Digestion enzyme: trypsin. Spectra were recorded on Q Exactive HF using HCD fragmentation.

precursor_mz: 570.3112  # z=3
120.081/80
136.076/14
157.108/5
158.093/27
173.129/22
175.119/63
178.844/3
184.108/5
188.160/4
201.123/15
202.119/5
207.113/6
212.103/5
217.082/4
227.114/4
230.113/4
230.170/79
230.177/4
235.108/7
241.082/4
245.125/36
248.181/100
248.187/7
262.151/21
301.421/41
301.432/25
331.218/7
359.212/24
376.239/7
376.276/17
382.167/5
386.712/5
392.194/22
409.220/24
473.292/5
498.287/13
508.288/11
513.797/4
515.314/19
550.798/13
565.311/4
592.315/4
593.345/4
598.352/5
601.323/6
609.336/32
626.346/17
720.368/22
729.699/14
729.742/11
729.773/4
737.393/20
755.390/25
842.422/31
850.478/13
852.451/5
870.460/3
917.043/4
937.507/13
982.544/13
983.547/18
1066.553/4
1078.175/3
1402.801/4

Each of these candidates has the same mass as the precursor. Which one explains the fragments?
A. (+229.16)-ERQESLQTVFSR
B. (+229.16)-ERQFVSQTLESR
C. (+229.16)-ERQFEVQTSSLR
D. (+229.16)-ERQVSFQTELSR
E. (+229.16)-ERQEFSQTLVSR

A fits best. How many b and y ions does each candidate match? 14 for A, 5 for B, 4 for C, 5 for D and 7 for E.

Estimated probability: 99%
Peaks accounted for: immonium F (120.081); y1-18 (157.108); y1-17 (158.093); int(SL-28) (173.129); y1 (175.119); int(SL) (201.123); int(QT-28) (202.119); int(FS-28) (207.113); int(QT-18) (212.103); int(ES) (217.082); int(QT) (230.113); whole tag (230.170); int(FS) (235.108); y2-17 (245.125); y2 (262.151); a1 (331.218); b1 (359.212); b4(2+) (386.712); y3-17 (392.194); y3 (409.220); b2-17 (498.287); y4 (508.288); b2 (515.314); b7(2+) (550.798); b8(2+) (601.323); y5 (609.336); b3-17 (626.346); y6-17 (720.368); y6 (737.393); b4-17 (755.390); b5-17 (842.422); y7 (850.478); y8 (937.507); y9 (1066.553)